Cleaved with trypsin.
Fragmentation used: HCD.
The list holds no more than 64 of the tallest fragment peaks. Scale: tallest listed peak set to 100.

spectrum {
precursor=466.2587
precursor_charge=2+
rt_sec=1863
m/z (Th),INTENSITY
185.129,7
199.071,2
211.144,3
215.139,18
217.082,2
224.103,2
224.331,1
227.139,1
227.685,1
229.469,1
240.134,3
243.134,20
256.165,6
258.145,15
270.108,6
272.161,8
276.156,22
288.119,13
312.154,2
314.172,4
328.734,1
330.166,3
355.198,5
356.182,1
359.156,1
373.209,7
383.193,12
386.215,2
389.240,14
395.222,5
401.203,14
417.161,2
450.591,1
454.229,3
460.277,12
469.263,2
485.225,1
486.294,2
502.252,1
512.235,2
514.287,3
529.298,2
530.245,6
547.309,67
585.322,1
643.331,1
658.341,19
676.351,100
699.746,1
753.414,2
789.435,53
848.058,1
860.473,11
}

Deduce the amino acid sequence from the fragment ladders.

Precursor: m/z 466.2587; charge: 2+; neutral mass: 930.503 Da.

y series, read from the C-terminus, starting from water plus a proton (19.018):
y2 276.156: +257.138 = a gap that may be E + K, or R + T (this step gives no order)
y3 389.240: +113.084 = L/I
y4 460.277: +71.037 = A
y5 547.309: +87.032 = S
y6 676.351: +129.042 = E
y7 789.435: +113.084 = L/I
y8 860.473: +71.038 = A
Remaining mass between the last y ion and MH+: 71.04 = A

Reading, N- to C-terminus: AALESAL(257.138 Da) (unresolved stretches are given as masses). L is written for L/I.

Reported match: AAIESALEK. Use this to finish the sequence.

257.138 Da is EK, whose residues add up to 257.138.
Its calculated mass is 930.502 Da, and the precursor gives 930.503.

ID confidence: secure
Peak labels:
int. AI: 185.129
int. ES-18: 199.071
int. IE-28: 215.139
int. ES: 217.082
int. IE: 243.134
b3: 256.165
y2-18: 258.145
int. ESA-18: 270.108
int. SAL: 272.161
y2: 276.156
int. ESA: 288.119
int. AIE: 314.172
y6-17^2: 330.166
y7-18^2: 386.215
y3: 389.240
y7^2: 395.222
int. AIES: 401.203
b5-18: 454.229
y4: 460.277
y5-18: 529.298
y5: 547.309
y6-18: 658.341
y6: 676.351
y7: 789.435
y8: 860.473